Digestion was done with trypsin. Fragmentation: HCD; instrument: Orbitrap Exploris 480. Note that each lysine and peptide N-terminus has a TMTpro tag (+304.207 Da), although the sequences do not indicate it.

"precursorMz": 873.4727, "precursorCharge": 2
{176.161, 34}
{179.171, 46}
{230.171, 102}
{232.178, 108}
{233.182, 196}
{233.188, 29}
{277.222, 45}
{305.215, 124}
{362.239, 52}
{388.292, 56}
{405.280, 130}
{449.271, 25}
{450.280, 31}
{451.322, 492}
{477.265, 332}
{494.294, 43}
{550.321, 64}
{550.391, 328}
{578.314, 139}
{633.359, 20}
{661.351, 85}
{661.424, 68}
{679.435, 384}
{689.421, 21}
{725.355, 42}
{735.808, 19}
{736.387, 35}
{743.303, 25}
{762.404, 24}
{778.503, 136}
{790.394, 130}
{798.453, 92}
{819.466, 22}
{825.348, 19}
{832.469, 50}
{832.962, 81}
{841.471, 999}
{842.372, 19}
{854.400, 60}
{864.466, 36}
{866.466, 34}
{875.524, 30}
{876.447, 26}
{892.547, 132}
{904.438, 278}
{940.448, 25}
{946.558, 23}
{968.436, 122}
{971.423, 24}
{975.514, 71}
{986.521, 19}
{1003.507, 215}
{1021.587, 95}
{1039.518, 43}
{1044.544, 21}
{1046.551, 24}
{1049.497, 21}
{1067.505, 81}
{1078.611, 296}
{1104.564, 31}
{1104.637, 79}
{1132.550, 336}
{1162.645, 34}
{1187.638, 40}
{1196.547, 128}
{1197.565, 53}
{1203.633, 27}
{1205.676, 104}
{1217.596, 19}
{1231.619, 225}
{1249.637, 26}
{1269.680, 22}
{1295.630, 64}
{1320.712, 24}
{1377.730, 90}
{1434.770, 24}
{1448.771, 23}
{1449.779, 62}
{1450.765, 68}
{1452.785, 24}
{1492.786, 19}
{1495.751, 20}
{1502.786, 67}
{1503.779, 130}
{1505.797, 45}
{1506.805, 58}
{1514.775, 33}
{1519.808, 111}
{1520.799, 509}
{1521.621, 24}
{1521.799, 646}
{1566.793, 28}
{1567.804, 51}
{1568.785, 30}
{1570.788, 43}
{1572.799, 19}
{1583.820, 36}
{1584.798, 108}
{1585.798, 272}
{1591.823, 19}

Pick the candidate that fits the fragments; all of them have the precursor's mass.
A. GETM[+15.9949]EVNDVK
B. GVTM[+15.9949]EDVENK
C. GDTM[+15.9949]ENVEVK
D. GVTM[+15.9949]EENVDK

C
Matched b and y ions stand at 5 for A, 3 for B, 16 for C and 3 for D.

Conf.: confident, 99%
Labelled peaks:
y1 +K 451.322
y2 +V 550.391
y3 +E 679.435
y4 +V 778.503
y5 +N 892.547
y6 +E 1021.587
y8 +TM[+15.9949] 1269.680
b1 +G 362.239
b2 +D 477.265
b3 +T 578.314
b4 +M[+15.9949] 725.355
b5 +E 854.400
b6 +N 968.436
b7 +V 1067.505
b8 +E 1196.547
b9 +V 1295.630
y3-H2O 661.424
y5-NH3 875.524
y8-CH4SO 1205.676
y9-CH4SO 1320.712
b4-CH4SO 661.351
b5-CH4SO 790.394
b6-CH4SO 904.438
b7-CH4SO 1003.507
b7-H2O 1049.497
b8-CH4SO 1132.550
b9-CH4SO 1231.619
a2 449.271
a3 550.321
prec-CH4SO++ 841.471
prec-H2O++ 864.466
cleaved tag 305.215